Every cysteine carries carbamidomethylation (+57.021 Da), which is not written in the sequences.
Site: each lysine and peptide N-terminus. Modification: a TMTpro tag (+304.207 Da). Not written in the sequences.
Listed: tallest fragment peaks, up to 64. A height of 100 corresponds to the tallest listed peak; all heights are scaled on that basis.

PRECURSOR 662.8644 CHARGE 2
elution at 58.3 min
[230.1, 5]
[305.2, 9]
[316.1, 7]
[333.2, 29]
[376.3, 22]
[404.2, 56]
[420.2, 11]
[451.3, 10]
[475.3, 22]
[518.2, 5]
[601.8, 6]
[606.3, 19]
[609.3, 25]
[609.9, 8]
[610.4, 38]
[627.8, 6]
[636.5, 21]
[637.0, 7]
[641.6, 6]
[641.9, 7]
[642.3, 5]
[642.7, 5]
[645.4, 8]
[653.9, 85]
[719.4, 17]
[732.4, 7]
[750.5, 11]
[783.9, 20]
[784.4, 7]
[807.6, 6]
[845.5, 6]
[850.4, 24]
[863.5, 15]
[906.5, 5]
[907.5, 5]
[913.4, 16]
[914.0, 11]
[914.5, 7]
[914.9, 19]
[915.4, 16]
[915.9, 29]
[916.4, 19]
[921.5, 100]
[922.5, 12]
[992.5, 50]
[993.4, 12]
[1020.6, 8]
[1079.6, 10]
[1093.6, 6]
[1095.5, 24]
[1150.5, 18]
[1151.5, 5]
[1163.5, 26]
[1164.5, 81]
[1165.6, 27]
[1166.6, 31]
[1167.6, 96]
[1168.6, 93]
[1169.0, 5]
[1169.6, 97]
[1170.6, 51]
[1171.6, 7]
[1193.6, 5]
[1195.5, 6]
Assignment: VAMGSLESAR (0.99)
Modified residues: only the fixed ones; Calculated monoisotopic mass: 1323.7141 Da; Intensity explained: 37%; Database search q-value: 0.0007; Residues the ladder does not order: G4-S5
Peak annotations: y9 = 921.5 | precursor-H2O++ = 653.9 | b1 = 404.2 | b7 = 992.5 | y3 = 333.2 | y8 = 850.4 | a1 = 376.3 | b2 = 475.3 | b3 = 606.3 | b9 = 1150.5 | y7 = 719.4 | b6 = 863.5 | b7 iso1 = 993.4 | y9 iso1 = 922.5 | b5 = 750.5 | b8 = 1079.6 | b4-H2O = 645.4 | b5-H2O = 732.4 | y3-NH3 = 316.1 | b6-H2O = 845.5 | b9 iso1 = 1151.5

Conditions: Sampled organism(s): Streptomyces formicae. Sample details: material: whole-cell biomass; medium: SFM agar; time: 5 days growth. The peptides come from proteins digested with trypsin. The measurements used Orbitrap Eclipse as the mass spectrometer and CID for fragmentation. Low-resolution MS/MS; allow 0.5 m/z on fragment masses.